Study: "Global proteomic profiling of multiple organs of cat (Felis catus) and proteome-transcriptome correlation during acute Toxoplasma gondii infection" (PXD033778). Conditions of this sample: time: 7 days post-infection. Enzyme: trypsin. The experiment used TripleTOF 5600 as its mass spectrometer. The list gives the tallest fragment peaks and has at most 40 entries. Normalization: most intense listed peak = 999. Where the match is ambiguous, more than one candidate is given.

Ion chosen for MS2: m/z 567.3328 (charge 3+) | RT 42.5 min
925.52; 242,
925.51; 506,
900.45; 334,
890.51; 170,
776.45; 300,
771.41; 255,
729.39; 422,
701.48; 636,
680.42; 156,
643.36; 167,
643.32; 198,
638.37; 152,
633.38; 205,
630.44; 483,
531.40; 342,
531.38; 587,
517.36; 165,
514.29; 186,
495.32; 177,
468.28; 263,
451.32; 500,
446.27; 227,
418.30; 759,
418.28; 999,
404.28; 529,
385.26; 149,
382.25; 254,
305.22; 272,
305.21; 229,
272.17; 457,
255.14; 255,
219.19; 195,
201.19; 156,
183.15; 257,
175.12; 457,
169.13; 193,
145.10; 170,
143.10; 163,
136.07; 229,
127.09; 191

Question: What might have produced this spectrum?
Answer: [iTRAQ8plex]-LIVAVEQEEIPR - secure, 99%

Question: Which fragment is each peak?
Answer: {"y1": 175.12, "y2-NH3": 255.14, "y2": 272.17, "y3": 385.26, "b1": 418.30, "y4": 514.29, "b2": 531.38, "b3": 630.44, "y5": 643.32, "b4": 701.48, "y6": 771.41, "y7": 900.45}

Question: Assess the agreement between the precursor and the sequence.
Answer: Theoretical m/z = 567.3347, thus error = -3.4 ppm.